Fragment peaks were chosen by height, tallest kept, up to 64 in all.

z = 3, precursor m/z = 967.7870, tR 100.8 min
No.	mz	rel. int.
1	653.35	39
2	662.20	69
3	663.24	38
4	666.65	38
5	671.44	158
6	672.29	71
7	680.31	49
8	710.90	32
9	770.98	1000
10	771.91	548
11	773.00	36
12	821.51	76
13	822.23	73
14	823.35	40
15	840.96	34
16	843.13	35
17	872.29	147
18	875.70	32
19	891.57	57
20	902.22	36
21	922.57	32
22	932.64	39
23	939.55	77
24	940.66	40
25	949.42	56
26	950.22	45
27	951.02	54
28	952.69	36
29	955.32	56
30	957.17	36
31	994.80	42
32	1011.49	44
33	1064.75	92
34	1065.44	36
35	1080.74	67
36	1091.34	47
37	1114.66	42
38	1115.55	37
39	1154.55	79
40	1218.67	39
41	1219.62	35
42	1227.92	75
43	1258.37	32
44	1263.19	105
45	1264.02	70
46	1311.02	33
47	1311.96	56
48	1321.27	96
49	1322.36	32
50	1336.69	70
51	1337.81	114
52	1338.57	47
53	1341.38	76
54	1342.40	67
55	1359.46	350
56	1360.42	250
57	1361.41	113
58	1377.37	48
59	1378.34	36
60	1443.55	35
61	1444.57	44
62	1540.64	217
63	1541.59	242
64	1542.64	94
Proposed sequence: DYWTYHGSFTTPPCEECIVWLLLK
Confidence: 40%
Fragment assignments:
1359.46  b11
1360.42  b11 13C
671.44  b11-H2O(2+)
1321.27  b22(2+)
1258.37  b10

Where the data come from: Protease used: trypsin. Precursor fragmentation: CID. Fragment masses are of low resolution, good to about 0.5 m/z.